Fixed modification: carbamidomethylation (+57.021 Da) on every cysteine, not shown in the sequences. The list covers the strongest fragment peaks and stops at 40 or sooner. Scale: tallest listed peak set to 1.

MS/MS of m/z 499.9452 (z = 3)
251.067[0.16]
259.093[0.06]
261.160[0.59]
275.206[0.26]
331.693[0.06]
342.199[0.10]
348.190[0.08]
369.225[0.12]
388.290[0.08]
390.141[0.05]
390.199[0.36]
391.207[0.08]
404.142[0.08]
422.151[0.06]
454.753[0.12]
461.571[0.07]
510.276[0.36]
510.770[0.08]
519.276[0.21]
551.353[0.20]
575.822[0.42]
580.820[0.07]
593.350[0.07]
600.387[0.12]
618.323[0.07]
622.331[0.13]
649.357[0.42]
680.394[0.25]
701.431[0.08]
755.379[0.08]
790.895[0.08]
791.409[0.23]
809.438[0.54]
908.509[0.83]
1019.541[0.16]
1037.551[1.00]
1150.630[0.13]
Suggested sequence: SLFLEVEEYIKK (0.99)
Calculated mass: 1496.8126 Da; Error: +0.7 ppm; Matched intensity: 82%; Cleavages seen: 9 of 11; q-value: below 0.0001; Observed mass: 1496.814 Da
Peak labels: 259.093 internal EE, 261.160 internal LF, 275.206 y2, 331.693 y5-H2O(2+), 342.199 internal LEV, 348.190 b3, 388.290 y3, 390.199 internal FLE, 404.142 internal EEY-H2O, 422.151 internal EEY, 454.753 y7(2+), 510.276 y8-H2O(2+), 510.770 y8-NH3(2+), 519.276 y8(2+), 551.353 y4, 575.822 y9(2+), 649.357 y10(2+), 680.394 y5, 809.438 y6, 908.509 y7, 1019.541 y8-H2O, 1037.551 y8, 1150.630 y9

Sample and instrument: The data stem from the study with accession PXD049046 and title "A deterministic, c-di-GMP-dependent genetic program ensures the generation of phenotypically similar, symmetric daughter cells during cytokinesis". The sample under study is from Myxococcus xanthus. The enzyme used for digestion was trypsin. MS2 spectra: HCD, acquired on Orbitrap Exploris 480.